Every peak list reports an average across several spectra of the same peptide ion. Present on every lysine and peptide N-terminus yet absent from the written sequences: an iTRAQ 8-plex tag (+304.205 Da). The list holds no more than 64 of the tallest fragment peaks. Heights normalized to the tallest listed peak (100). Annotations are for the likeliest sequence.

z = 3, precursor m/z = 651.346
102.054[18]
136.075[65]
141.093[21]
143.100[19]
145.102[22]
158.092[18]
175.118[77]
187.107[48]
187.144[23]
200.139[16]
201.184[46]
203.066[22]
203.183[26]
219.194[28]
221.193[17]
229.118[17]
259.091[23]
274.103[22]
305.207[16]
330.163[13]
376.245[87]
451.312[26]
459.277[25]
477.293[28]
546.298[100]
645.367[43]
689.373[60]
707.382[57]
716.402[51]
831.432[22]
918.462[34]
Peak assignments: 175.118 = y(1)+; 546.298 = y(5)+; 645.367 = y(6)+; 716.402 = y(7)+; 831.432 = y(8)+; 918.462 = y(9)+; 376.245 = b(1)+; 477.293 = b(2)+; 707.382 = b(4)+; 158.092 = y(1)-NH3+; 689.373 = b(4)-H2O+; 187.107 = int VS; 203.066 = int SD; 229.118 = int ID; 274.103 = int SDA; 330.163 = int TID; 102.054 = immonium E; 305.207 = intact tag
Best match: ATETIDVSDAVGSNIR (very strong)
Molecular formula: C74[13C]7H138N23[15N]O31; Explained intensity: 67%; Protein: NADH dehydrogenase [ubiquinone] iron-sulfur protein 1, mitochondrial (EMB1467, Q9FGI6); Species: Arabidopsis thaliana; Order taken from the database: E3-T4, I5-V7, G12-I15

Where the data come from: The sample is from Arabidopsis thaliana. For these spectra the fragmentation method was HCD.